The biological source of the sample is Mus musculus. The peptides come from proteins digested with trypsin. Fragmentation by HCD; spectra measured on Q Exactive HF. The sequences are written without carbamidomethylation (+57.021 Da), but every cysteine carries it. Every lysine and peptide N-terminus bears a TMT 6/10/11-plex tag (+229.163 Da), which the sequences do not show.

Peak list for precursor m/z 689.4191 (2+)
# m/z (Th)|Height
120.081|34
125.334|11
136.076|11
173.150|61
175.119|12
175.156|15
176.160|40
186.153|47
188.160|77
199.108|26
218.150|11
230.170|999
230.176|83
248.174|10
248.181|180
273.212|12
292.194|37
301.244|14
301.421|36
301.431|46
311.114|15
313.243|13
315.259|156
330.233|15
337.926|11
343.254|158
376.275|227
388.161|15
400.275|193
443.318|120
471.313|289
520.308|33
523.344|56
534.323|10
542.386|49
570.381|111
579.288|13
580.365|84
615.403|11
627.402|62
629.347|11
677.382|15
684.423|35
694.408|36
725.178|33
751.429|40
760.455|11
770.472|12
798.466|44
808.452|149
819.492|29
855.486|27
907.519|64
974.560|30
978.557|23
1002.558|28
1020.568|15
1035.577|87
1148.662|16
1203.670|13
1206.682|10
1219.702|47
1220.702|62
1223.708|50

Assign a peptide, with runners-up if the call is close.
LGAVGGNGFK
Posterior probability: 0.99

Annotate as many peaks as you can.
ion	m/z
y1	376.275
y2	523.344
y3	580.365
y4	694.408
y5	751.429
y6	808.452
y7	907.519
y8	978.557
y9	1035.577
b1	343.254
b2	400.275
b3	471.313
b4	570.381
b5	627.402
b6	684.423
b7	798.466
b8	855.486
b9	1002.558
y4-NH3	677.382
a1	315.259
a3	443.318
a4	542.386
a7	770.472
a9	974.560
imm. F	120.081
tag ion	230.170

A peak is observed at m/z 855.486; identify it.
The annotation at m/z 855.486 is b8, which stands for the first 8 residues (LGAVGGNG), charge 1+.